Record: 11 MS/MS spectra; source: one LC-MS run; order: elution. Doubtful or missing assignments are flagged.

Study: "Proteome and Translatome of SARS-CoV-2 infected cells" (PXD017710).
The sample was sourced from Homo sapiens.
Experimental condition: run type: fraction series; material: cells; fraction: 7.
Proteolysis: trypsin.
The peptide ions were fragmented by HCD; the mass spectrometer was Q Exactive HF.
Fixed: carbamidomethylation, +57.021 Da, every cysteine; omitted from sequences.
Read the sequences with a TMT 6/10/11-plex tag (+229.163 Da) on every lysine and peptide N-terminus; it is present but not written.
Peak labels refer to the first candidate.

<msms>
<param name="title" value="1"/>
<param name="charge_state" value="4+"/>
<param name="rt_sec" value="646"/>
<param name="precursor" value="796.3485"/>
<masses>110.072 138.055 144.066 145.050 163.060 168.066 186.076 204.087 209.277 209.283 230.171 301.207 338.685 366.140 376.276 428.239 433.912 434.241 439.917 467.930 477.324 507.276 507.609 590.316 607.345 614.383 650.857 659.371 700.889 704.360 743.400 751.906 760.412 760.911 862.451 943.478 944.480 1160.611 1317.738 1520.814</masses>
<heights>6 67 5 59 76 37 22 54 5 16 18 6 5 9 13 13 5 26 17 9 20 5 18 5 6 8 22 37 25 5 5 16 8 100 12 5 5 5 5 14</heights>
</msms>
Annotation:
110.07 H immonium
138.06 oxonium HexNAc fragment
144.07 oxonium HexNAc fragment
168.07 oxonium HexNAc-2H2O
186.08 oxonium HexNAc-H2O
204.09 oxonium HexNAc
230.17 intact tag
301.21 b1
366.14 oxonium HexHexNAc
376.28 y1
439.92 Y0(3+)
477.32 y2
507.61 Y1(3+)
590.32 b4
614.38 y3
659.37 Y0(2+)
704.36 b5
760.91 Y1(2+)
862.45 Y2(2+)
943.48 Y3(2+)
1317.74 Y0
1520.81 Y1
Possible sequences:
1. AASMN(HexNAc2Hex9)HTK (90%)
Modifications: an N-glycan of composition HexNAc2Hex9 on N5 | Chemical formula: C120[13C]8H214N16[15N]2O71S | Mass error: +1.0 ppm | Share of listed intensity explained: 61% | Cleavages seen: 5 of 7 | Order taken from the database: A2-M4

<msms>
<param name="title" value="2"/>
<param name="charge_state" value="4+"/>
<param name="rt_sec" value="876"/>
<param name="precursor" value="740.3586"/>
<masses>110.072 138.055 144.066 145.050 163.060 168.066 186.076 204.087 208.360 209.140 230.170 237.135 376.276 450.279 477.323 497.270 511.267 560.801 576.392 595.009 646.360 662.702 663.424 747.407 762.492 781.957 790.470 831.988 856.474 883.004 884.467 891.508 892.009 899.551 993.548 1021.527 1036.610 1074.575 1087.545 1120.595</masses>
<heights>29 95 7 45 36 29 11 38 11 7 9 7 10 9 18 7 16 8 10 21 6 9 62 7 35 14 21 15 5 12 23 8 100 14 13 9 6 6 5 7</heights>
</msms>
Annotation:
110.07 H immonium
138.06 oxonium HexNAc fragment
144.07 oxonium HexNAc fragment
168.07 oxonium HexNAc-2H2O
186.08 oxonium HexNAc-H2O
204.09 oxonium HexNAc
209.14 int(HV-CO)
230.17 intact tag
237.14 int(HV)
376.28 y1
450.28 y6(2+)
477.32 y2
576.39 y3
595.01 Y1(3+)
662.70 Y2(3+)
663.42 y4
762.49 y5
790.47 Y0(2+)
892.01 Y1(2+)
899.55 y6
993.55 Y2(2+)
1036.61 y7
1074.58 Y3(2+)
Possible sequences:
1. N(HexNAc2Hex6)VTHHVSVTK (90%)
Modifications: an N-glycan of composition HexNAc2Hex6 on N1 | Chemical formula: C116[13C]8H206N20[15N]2O59 | Mass error: +1.6 ppm | Share of listed intensity explained: 71% | Cleavages seen: 7 of 9 | Order taken from the database: N1-T3

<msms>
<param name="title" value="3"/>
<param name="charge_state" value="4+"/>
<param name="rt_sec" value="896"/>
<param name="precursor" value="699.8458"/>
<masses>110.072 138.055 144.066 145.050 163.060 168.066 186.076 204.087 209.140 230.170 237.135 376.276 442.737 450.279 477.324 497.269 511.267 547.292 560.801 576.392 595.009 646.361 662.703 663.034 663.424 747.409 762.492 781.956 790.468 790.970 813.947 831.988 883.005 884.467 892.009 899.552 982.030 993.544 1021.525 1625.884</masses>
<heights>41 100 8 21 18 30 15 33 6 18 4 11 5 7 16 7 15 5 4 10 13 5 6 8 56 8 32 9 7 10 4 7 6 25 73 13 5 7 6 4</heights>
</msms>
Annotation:
110.07 H immonium
138.06 oxonium HexNAc fragment
144.07 oxonium HexNAc fragment
168.07 oxonium HexNAc-2H2O
186.08 oxonium HexNAc-H2O
204.09 oxonium HexNAc
209.14 int(HV-CO)
230.17 intact tag
237.14 int(HV)
376.28 y1
450.28 y6(2+)
477.32 y2
576.39 y3
595.01 Y1(3+)
662.70 Y2(3+)
663.03 Y2(3+) M+1
663.42 y4
762.49 y5
790.47 Y0(2+)
790.97 Y0(2+) M+1
892.01 Y1(2+)
899.55 y6
993.54 Y2(2+)
Possible sequences:
1. N(HexNAc2Hex5)VTHHVSVTK (90%)
Modifications: an N-glycan of composition HexNAc2Hex5 on N1 | Chemical formula: C110[13C]8H196N20[15N]2O54 | Mass error: +2.3 ppm | Share of listed intensity explained: 77% | Cleavages seen: 6 of 9 | Order taken from the database: N1-H4

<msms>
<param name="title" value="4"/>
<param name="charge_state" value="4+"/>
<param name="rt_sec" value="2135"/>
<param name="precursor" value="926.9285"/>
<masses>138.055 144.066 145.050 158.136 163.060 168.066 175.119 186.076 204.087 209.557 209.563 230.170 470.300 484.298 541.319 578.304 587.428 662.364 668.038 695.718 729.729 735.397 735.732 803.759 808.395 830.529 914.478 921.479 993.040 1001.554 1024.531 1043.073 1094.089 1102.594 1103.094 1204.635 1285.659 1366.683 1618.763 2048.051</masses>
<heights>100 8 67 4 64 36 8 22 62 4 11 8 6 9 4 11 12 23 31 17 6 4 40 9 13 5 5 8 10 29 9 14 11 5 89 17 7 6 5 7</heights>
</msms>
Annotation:
138.06 oxonium HexNAc fragment
144.07 oxonium HexNAc fragment
168.07 oxonium HexNAc-2H2O
175.12 y1
186.08 oxonium HexNAc-H2O
204.09 oxonium HexNAc
230.17 intact tag
484.30 b4(2+)
541.32 b5(2+)
578.30 y4
587.43 b1
668.04 Y0(3+)
735.73 Y1(3+)
808.40 y6
830.53 b3
921.48 y7
1001.55 Y0(2+)
1103.09 Y1(2+)
1204.64 Y2(2+)
1285.66 Y3(2+)
1366.68 Y4(2+)
Possible sequences:
1. KWGHN(HexNAc2Hex8)ITEFQQR (90%)
Modifications: an N-glycan of composition HexNAc2Hex8 on N5 | Chemical formula: C149[13C]8H248N26[15N]2O73 | Mass error: +2.3 ppm | Share of listed intensity explained: 65% | Cleavages seen: 7 of 11 | Order taken from the database: W2-G3, T7-E8, F9-Q11

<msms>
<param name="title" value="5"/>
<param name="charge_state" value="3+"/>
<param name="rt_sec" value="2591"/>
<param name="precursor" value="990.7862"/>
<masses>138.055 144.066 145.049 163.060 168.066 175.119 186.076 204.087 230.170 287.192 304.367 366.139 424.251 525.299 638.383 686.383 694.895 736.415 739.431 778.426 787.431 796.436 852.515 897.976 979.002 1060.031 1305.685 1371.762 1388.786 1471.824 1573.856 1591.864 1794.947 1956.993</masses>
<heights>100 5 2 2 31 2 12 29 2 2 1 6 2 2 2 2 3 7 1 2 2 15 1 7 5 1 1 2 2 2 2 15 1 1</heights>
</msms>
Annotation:
138.06 oxonium HexNAc fragment
144.07 oxonium HexNAc fragment
168.07 oxonium HexNAc-2H2O
175.12 y1
186.08 oxonium HexNAc-H2O
204.09 oxonium HexNAc
230.17 intact tag
287.19 b1
366.14 oxonium HexHexNAc
424.25 b2
525.30 b3
638.38 b4
694.90 Y0(2+)
739.43 b5
796.44 Y1(2+)
852.52 b6
897.98 Y2(2+)
979.00 Y3(2+)
1060.03 Y4(2+)
1388.79 Y0
1591.86 Y1
1794.95 Y2
1956.99 Y3
Possible sequences:
1. GHTLTLN(HexNAc3Hex6)FTR (90%)
Modifications: an N-glycan of composition HexNAc3Hex6 on N7 | Chemical formula: C119[13C]4H201N20[15N]O62 | Mass error: +1.4 ppm | Share of listed intensity explained: 91% | Cleavages seen: 7 of 9 | Order taken from the database: N7-T9

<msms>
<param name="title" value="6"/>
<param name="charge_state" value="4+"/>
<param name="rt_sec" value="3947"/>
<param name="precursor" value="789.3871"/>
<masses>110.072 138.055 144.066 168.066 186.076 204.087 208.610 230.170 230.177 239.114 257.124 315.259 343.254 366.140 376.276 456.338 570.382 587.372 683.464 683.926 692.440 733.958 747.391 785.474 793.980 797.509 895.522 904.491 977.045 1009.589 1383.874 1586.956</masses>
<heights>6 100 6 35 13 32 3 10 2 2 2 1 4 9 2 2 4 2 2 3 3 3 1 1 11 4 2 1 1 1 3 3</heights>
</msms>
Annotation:
138.06 oxonium HexNAc fragment
144.07 oxonium HexNAc fragment
168.07 oxonium HexNAc-2H2O
186.08 oxonium HexNAc-H2O
204.09 oxonium HexNAc
230.17 intact tag
315.26 a1
343.25 b1
366.14 oxonium HexHexNAc
376.28 y1
456.34 b2
570.38 b3
587.37 y3
683.46 b4
692.44 Y0(2+)
793.98 Y1(2+)
797.51 b5
895.52 Y2(2+)
1383.87 Y0
1586.96 Y1
Possible sequences:
1. LLNINPNK with an N-glycan of about 1769 Da, composition not settled, taking the precursor as the M+2 isotope peak (90%)

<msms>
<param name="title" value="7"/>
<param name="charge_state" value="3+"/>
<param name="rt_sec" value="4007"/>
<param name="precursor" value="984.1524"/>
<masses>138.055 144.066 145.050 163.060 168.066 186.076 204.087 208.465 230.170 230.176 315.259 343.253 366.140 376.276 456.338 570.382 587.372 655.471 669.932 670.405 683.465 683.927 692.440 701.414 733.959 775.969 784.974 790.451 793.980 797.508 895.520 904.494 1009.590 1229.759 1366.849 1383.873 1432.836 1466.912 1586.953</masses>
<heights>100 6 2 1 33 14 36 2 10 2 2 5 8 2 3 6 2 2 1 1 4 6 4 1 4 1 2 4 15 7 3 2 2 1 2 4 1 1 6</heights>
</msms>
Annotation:
138.06 oxonium HexNAc fragment
144.07 oxonium HexNAc fragment
168.07 oxonium HexNAc-2H2O
186.08 oxonium HexNAc-H2O
204.09 oxonium HexNAc
230.17 intact tag
315.26 a1
343.25 b1
366.14 oxonium HexHexNAc
376.28 y1
456.34 b2
570.38 b3
587.37 y3
655.47 a4
683.47 b4
692.44 Y0(2+)
701.41 y4
793.98 Y1(2+)
797.51 b5
895.52 Y2(2+)
1383.87 Y0
1586.95 Y1
Possible sequences:
1. LLNINPNK, glycosylated (about 1566 Da of glycan, composition uncertain), taking the precursor as the M+1 isotope peak (90%)

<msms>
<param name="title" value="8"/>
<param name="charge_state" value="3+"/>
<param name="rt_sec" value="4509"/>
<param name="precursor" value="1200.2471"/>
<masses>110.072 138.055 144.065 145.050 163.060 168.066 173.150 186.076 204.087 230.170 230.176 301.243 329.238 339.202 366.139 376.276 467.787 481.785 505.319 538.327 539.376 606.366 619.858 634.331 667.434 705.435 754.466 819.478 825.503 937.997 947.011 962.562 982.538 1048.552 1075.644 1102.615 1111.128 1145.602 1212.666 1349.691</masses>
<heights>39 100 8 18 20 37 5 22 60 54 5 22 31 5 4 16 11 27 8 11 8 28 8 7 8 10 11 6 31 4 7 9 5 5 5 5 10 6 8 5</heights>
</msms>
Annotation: no assignments
Possible sequences: unassigned

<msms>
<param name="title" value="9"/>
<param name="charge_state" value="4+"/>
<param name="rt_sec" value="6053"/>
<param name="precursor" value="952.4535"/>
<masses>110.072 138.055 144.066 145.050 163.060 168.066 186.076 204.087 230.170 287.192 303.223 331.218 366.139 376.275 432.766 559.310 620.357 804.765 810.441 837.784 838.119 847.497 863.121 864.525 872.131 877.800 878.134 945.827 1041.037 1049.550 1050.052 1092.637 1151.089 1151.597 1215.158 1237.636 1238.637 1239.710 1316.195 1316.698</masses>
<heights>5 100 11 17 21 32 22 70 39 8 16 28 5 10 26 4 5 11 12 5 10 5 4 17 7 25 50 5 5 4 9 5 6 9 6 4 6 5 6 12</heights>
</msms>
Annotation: no assignments
Possible sequences: not identified

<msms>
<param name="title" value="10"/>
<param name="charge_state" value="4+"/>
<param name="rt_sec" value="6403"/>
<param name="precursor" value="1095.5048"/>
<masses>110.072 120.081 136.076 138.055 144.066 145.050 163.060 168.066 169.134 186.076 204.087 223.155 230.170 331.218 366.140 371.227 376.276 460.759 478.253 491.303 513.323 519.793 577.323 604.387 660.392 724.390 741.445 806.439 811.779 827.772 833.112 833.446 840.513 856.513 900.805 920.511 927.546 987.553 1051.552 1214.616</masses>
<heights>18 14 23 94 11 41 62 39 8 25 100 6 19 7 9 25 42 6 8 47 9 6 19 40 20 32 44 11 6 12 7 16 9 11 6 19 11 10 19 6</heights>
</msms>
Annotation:
110.07 H immonium
120.08 F immonium
136.08 Y immonium
138.06 oxonium HexNAc fragment
144.07 oxonium HexNAc fragment
168.07 oxonium HexNAc-2H2O
186.08 oxonium HexNAc-H2O
204.09 oxonium HexNAc
230.17 intact tag
331.22 b1
366.14 oxonium HexHexNAc
371.23 y4(2+)
376.28 y1
478.25 b2
491.30 y2
513.32 b3-CH4SO
519.79 y7-H2O(2+)
577.32 b3
604.39 y3
660.39 b4-CH4SO
724.39 b4
741.45 y4
833.11 Y0(3+)
833.45 Y0(3+) M+1
840.51 y5
856.51 b6-CH4SO
900.81 Y1(3+)
920.51 b6
927.55 y6
987.55 b7-CH4SO
1051.55 b7
1214.62 b8
Possible sequences:
1. TM(ox)VFPVMYLNESVHIDK carrying about 1882 Da of N-glycan of unsettled composition (90%)

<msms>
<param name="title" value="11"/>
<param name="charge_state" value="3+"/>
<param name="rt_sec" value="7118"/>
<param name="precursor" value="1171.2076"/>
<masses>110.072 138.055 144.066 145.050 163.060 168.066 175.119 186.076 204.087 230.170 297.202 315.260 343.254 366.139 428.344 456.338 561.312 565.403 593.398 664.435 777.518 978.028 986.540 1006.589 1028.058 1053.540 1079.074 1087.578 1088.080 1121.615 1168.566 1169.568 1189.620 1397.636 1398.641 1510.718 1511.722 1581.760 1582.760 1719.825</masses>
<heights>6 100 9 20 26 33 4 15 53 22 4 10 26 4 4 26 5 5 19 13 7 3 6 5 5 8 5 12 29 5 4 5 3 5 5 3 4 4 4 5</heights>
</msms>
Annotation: no assignments
Possible sequences: unidentified